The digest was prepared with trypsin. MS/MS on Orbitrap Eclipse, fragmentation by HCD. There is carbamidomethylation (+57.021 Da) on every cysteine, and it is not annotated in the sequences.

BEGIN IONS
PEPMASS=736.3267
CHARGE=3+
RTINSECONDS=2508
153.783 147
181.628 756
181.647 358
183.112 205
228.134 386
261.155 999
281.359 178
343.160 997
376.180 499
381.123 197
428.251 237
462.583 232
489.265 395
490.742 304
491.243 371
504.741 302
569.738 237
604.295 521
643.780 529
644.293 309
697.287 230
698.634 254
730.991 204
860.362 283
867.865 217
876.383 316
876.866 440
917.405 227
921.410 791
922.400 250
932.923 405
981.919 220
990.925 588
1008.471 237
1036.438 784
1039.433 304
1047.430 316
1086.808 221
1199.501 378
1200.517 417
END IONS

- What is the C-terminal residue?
  Lysine, written K.

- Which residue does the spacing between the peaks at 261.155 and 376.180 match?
  The distance between the peaks is 115.025, which fits the residue mass of asparagine (N) with deamidation, 115.027.

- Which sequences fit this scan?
  1. LNDLKDDGHYDWMDLN(+0.98)GGK, 99%

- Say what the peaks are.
  261.155 y3; 376.180 y4; 489.265 y5; 604.295 y6; 921.410 y8; 1036.438 y9; 1199.501 y10; 697.287 y12++; 932.923 y16++; 1047.430 y18++; 698.634 y18+++; 228.134 b2; 343.160 b3; 1008.471 b9; 504.741 b9++; 643.780 b11++; 867.865 y15-NH3++; 981.919 y17-NH3++